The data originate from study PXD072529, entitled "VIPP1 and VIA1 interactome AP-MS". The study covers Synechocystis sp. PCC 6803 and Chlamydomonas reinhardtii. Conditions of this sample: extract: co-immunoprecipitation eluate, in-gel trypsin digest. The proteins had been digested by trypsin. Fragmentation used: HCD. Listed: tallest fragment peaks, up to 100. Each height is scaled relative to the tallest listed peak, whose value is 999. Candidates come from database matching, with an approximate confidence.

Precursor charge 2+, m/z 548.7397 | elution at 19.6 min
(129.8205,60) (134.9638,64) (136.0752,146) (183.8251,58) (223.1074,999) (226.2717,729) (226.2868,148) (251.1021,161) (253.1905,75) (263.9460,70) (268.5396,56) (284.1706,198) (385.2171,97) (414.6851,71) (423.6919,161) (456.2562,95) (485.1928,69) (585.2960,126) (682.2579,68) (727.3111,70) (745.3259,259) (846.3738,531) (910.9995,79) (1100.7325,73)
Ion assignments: 284.1706 (y2 +HK); 385.2171 (y3 +T); 456.2562 (y4 +A); 585.2960 (y5 +E); 745.3259 (y6 +C(cam)); 846.3738 (y7 +T); 423.6919 (y7 2+); 251.1021 (b2 +SY); 727.3111 (y6-H2O); 414.6851 (y7-H2O 2+); 223.1074 (a2); 136.0752 (Imm-Y)
Candidate: SYTC(cam)EATHK
Assignment confidence: 99%
Theoretical neutral mass: 1095.4655 Da | Error: -0.6 ppm | Cleavages seen: 6 of 8 | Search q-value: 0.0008 | Observed mass: 1095.465 Da | Residues whose order the peaks leave open: S1-Y2, H8-K9